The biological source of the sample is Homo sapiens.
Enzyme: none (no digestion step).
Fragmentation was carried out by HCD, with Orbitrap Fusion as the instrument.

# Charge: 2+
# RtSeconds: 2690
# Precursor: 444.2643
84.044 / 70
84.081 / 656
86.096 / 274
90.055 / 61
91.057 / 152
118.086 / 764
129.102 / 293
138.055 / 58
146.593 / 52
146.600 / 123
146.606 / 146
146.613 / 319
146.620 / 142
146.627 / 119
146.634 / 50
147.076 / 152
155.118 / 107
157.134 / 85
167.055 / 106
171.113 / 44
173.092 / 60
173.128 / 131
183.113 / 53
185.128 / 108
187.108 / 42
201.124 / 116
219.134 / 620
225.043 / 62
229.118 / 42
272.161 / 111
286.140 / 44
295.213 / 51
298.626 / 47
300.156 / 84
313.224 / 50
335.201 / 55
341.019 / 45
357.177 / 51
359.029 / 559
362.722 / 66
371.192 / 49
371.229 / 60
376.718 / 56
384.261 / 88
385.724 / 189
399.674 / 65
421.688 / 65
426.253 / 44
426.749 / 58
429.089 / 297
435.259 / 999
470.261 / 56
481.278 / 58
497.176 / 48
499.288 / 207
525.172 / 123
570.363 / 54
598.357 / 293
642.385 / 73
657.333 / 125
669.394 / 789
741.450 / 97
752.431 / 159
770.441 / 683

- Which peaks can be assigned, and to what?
  y_1 +V (118.09); y_2 +T (219.13); b_3 +KAL (313.22); b_4 +A (384.26); b_5 +D (499.29); b_6 +V (598.36); b_7 +A (669.39); b_7++ (335.20); b_8 +T (770.44); b_8++ (385.72); y_2-H2O (201.12); y_3-H2O (272.16); y_4-H2O (371.23); b_2-NH3 (183.11); b_3-H2O (295.21); b_5-H2O (481.28); b_8-H2O (752.43); b_8-H2O++ (376.72); a_6 (570.36); precursor-H2O++ (435.26); int(AL-CO) (157.13); int(VA) (171.11); int(AT) (173.09); int(AL) (185.13); int(ADV) (286.14); int(LAD) (300.16); int(ADVA) (357.18); int(ALAD) (371.19); K-NH3 immonium (84.08); L/I immonium (86.10)

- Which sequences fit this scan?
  {"KALADVATV": "high"}

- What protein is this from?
  Nicastrin (NCSTN, Q92542), residues 485 to 493.

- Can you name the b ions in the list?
  b3, b4, b5, b6, b7 and b8.

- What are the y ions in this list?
  y1 and y2.

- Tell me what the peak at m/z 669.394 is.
  The signal at m/z 669.394 corresponds to b_7, namely the first 7 residues (KALADVA), charge 1+.